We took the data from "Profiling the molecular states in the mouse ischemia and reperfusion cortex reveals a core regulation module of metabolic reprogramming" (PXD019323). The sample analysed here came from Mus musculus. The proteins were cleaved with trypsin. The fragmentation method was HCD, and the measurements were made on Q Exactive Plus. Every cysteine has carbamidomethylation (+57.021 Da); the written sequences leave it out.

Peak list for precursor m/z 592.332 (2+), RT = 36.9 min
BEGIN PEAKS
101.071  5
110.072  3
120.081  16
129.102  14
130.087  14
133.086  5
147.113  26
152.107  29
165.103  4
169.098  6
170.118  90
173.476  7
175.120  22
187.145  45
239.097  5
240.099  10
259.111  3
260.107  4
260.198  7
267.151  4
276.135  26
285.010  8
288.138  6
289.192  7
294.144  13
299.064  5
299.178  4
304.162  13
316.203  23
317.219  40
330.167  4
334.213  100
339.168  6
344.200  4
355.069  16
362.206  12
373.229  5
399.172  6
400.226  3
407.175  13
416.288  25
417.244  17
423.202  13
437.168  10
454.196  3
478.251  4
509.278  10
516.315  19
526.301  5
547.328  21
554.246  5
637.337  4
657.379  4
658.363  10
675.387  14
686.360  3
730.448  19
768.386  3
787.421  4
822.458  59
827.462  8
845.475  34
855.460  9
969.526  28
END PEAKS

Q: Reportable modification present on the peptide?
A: Yes. Modification(s): hydroxyisobutyrylation on K1.

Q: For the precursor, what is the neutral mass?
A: The expression (m/z − 1.00728) × 2 evaluates to 1182.649 Da.

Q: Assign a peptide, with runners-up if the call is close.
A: K[hydroxyisobutyryl]FFQMVGLK - 0.90

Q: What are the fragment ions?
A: a2 (334.213); y7 (822.458); a1 (187.145); y3 (317.219); y8 (969.526); FQ internal (276.135); y1 (147.113); y4 (416.288); y5 (547.328); immonium F (120.081); y1-H2O (129.102); y1-NH3 (130.087); y6 (675.387); FFQ internal (423.202); FQM internal (407.175); b2 (362.206); b3 (509.278); y6-NH3 (658.363); y2 (260.198); MVG internal (288.138); FFQM internal (554.246); immonium Q (101.071); b4 (637.337); b2-H2O (344.200); QM internal (260.107); b5 (768.386)

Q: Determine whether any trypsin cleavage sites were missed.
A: No missed sites.

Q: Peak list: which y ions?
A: y1, y2, y3, y4, y5, y6, y7 and y8.